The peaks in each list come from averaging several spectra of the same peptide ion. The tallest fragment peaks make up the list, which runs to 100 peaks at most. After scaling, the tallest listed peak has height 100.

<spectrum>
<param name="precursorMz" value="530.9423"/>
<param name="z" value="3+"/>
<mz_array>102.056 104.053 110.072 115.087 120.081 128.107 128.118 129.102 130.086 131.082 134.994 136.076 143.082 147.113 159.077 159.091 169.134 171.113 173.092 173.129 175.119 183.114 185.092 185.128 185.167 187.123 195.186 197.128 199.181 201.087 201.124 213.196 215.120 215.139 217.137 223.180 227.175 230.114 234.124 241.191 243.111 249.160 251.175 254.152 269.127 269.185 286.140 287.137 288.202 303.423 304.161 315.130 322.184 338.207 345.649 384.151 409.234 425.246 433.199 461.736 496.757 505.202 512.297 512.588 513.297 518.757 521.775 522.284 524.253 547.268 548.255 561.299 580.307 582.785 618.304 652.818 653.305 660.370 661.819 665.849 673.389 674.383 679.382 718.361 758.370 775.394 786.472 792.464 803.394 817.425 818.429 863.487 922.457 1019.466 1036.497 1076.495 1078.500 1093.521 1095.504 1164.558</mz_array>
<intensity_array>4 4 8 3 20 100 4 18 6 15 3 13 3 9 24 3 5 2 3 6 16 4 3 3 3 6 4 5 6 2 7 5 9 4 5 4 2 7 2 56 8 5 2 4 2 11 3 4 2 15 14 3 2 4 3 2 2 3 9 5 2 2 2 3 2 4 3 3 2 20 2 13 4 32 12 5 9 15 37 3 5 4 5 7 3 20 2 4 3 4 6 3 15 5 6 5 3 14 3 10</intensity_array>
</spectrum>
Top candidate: (ac)-IISAAGNFDVKEER
Certainty: 0.99
Modified residues: acetylation on the N-terminus
Chemical formula: C69H111N19O24
Calculated mass: 1589.8049 Da
Intensity explained: 68%
Cleavages seen: 13 of 13
Stretches of unproven order: none
Matched peaks: [(102.056, "E immonium"), (115.087, "int. AA-CO"), (120.081, "F immonium"), (128.107, "a1+"), (131.082, "int. SA-CO"), (143.082, "int. AA"), (159.077, "int. SA"), (173.129, "int. IS-CO"), (175.119, "y1+"), (183.114, "int. IS-H2O"), (201.124, "int. IS"), (230.114, "int. SAA"), (241.191, "a2+"), (243.111, "int. AGN"), (251.175, "b2-H2O+"), (269.185, "b2+"), (287.137, "y2-NH3+"), (304.161, "y2+"), (338.207, "b3-H2O+"), (433.199, "y3+"), (461.736, "y7++"), (518.757, "y8++"), (547.268, "y9++"), (561.299, "y4+"), (582.785, "y10++"), (618.304, "y11++"), (652.818, "y12-H2O++"), (653.305, "y12-NH3++"), (660.370, "y5+"), (661.819, "y12++"), (718.361, "y13++"), (758.370, "y6-NH3+"), (775.394, "y6+"), (922.457, "y7+"), (1019.466, "y8-NH3+"), (1036.497, "y8+"), (1076.495, "y9-NH3+"), (1093.521, "y9+"), (1164.558, "y10+")]

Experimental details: Organism: Escherichia coli. Spectra were acquired by HCD fragmentation.